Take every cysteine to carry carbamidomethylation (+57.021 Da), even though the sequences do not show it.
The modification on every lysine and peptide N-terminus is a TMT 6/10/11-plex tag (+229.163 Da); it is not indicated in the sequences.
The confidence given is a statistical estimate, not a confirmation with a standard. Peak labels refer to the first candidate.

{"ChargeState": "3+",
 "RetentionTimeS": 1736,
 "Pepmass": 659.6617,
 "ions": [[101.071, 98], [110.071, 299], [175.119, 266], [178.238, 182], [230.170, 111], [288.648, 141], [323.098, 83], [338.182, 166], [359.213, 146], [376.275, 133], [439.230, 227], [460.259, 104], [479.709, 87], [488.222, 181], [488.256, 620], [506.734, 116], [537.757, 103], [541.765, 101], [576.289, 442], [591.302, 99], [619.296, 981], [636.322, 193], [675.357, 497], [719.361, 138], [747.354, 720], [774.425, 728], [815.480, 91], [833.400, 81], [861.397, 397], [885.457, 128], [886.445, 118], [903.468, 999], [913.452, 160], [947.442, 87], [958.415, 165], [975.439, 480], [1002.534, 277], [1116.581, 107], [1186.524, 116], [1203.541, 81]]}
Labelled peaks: y1 +R = 175.119, y2 +Y = 338.182, y3 +T = 439.230, y4 +H = 576.289, y4++ = 288.648, y5 +V = 675.357, y6 +V = 774.425, y7 +E = 903.468, y8 +V = 1002.534, y9 +N = 1116.581, b1 +E = 359.213, b2 +E = 488.256, b3 +M = 619.296, b4 +Q = 747.354, b5 +N = 861.397, b6 +N = 975.439, b8 +VE = 1203.541, y7-H2O = 885.457, y7-NH3 = 886.445, b6-NH3 = 958.415, b8-NH3 = 1186.524, a2 = 460.259, a3 = 591.302, a4 = 719.361, a5 = 833.400, a6 = 947.442, imm(Q) = 101.071, imm(H) = 110.071, whole tag = 230.170
ID: EEMQNNVEVVHTYR [very high, 99%]
Monoisotopic mass: 1975.9625 Da
Precursor error: +0.4 ppm
Intensity explained: 86%
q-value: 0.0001

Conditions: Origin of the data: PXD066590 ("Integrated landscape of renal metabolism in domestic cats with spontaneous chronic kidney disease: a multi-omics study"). The sample originates from Felis catus. The proteins were cleaved with trypsin. These spectra were measured on Orbitrap Fusion Lumos.